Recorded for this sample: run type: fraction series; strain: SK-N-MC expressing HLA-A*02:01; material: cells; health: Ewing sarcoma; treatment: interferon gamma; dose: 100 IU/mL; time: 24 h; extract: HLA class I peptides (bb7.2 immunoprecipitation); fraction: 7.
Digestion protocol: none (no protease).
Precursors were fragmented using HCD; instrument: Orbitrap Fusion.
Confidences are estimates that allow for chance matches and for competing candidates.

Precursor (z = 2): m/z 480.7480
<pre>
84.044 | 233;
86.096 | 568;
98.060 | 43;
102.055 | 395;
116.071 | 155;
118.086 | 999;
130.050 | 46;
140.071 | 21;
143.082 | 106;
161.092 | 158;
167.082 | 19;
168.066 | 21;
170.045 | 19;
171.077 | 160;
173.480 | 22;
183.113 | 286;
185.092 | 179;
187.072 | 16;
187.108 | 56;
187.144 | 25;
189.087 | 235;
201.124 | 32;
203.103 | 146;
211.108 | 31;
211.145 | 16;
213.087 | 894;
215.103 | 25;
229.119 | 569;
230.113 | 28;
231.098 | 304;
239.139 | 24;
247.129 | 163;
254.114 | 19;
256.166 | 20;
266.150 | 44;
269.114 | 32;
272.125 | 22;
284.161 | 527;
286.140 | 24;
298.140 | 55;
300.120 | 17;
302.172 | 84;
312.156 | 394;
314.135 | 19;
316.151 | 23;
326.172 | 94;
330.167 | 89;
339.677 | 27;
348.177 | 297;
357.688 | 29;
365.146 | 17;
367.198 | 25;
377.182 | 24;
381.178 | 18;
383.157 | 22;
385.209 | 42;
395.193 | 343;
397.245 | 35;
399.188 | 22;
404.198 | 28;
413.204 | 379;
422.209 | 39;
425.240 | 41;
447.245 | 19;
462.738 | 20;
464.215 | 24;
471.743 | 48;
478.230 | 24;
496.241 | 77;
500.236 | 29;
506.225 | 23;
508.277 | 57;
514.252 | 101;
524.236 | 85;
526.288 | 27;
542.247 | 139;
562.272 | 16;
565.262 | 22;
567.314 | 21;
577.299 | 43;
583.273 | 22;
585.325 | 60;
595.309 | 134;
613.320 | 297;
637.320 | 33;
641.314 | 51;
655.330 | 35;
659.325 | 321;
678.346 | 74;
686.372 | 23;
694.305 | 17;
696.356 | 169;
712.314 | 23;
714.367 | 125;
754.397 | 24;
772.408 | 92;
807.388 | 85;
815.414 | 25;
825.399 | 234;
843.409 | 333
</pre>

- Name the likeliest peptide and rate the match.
  * STLPDVTEV (almost certain)

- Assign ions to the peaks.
  84.044 (immonium E-H2O), 86.096 (immonium L/I), 102.055 (immonium E), 118.086 (y1), 161.092 (a2), 171.077 (b2-H2O), 183.113 (int(VT-H2O)), 185.092 (int(PD-CO)), 187.108 (int(DV-CO)), 189.087 (b2), 201.124 (int(VT)), 203.103 (int(TE-CO)), 211.145 (int(LP)), 213.087 (int(PD)), 215.103 (int(DV)), 229.119 (y2-H2O), 231.098 (int(TE)), 247.129 (y2), 284.161 (b3-H2O), 298.140 (int(DVT-H2O)), 302.172 (b3), 312.156 (int(PDV)), 316.151 (int(DVT)), 326.172 (int(LPD)), 330.167 (y3-H2O), 348.177 (y3), 413.204 (int(PDVT)), 425.240 (int(LPDV)), 447.245 (y4), 471.743 (precursor-H2O++), 496.241 (b5-H2O), 514.252 (b5), 542.247 (int(PDVTE)), 562.272 (y5), 585.325 (a6), 595.309 (b6-H2O), 613.320 (b6), 641.314 (y6-H2O), 659.325 (y6), 686.372 (a7), 696.356 (b7-H2O), 714.367 (b7), 754.397 (y7-H2O), 772.408 (y7), 815.414 (a8), 825.399 (b8-H2O), 843.409 (b8)

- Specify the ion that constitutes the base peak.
  That peak, m/z 118.086, is y1: the last residue (V), charge 1+.

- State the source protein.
  RNA helicase aquarius (AQR, O60306), residues 956 to 964.

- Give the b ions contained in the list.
  b2, b3, b5, b6, b7 and b8.